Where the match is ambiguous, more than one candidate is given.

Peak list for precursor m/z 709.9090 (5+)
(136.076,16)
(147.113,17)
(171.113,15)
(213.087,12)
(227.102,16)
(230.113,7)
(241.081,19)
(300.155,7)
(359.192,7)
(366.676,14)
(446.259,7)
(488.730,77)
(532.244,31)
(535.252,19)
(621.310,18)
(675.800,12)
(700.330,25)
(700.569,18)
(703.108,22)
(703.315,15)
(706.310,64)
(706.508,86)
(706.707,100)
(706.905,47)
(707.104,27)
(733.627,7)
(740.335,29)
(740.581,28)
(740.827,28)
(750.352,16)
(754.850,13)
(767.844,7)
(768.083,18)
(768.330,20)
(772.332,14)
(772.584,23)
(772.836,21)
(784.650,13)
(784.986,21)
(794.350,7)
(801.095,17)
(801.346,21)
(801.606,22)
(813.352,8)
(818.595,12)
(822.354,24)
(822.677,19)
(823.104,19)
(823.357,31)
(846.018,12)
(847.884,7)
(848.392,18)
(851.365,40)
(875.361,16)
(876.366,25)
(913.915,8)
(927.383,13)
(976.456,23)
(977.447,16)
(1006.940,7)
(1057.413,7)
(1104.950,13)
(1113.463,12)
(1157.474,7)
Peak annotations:
147.113  y(1) +K
621.310  y(5)
750.352  y(6) +E
976.456  y(8) +PE
488.730  y(8)(2+)
532.244  y(9)(2+) +S
366.676  y(6)-H2O(2+)
241.081  b(2)-H2O
706.310  precursor-H2O(5+)
706.508  precursor-NH3(5+)
136.076  imm. Y
706.707  precursor-NH3(5+)+i
706.905  precursor-NH3(5+)+2i
707.104  precursor-NH3(5+)+3i
Peptide: Q[Deamidated]ESDQC[Carbamidomethyl]VMEVSDRRNC[Carbamidomethyl]GYPGISPEEC[Carbamidomethyl]ASRK 0.30; QESDQC[Carbamidomethyl]VMEVSDRRN[Deamidated]C[Carbamidomethyl]GYPGISPEEC[Carbamidomethyl]ASRK 0.15; QESDQ[Deamidated]C[Carbamidomethyl]VMEVSDRRNC[Carbamidomethyl]GYPGISPEEC[Carbamidomethyl]ASRK 0.10; none of these 0.45
The peaks do not settle the modification site.
Measured neutral mass: 3544.509 Da

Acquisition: Sample source (organism): Homo sapiens. Recorded for this sample: material: colorectal tissue, microdissected cells (FFPE); clinical group: cancer. Cleavage enzyme: trypsin. Fragmentation was done with HCD.